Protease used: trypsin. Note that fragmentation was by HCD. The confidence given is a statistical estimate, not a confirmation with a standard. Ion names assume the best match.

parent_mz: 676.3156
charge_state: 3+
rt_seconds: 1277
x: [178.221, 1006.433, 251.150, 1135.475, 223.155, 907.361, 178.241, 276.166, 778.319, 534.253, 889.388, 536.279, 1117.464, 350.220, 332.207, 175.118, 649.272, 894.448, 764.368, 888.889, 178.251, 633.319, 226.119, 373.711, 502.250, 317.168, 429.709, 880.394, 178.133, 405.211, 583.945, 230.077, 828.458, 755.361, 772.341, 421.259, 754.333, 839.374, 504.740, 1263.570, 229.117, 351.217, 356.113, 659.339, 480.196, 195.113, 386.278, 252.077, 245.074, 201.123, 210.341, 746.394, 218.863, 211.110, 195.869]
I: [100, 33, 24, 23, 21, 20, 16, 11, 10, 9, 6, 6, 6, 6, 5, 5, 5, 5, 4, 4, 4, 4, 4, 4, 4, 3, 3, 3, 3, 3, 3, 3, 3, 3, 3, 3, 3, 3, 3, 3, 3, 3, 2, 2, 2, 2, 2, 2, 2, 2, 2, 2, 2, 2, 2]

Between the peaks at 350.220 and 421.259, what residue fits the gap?
The difference is 71.039, which corresponds to alanine (A), residue mass 71.037.

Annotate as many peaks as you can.
175.12  y1
201.12  int EV-CO
223.16  a2
229.12  int EV
230.08  int DN
251.15  b2
276.17  y2
332.21  b3-H2O
350.22  b3
405.21  y3
421.26  b4
502.25  b9-H2O++
534.25  y4
536.28  b5
649.27  y5
764.37  b7
778.32  y6
839.37  y14++
880.39  y15-NH3++
888.89  y15++
889.39  y15++ isotope
907.36  y7
1006.43  y8
1117.46  y9-H2O
1135.48  y9
1263.57  y10

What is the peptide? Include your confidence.
HLVADNNKEVEEDEETR (99%)

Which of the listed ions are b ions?
b2, b3, b4, b5 and b7.

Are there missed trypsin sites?
The peptide has 1, after K8.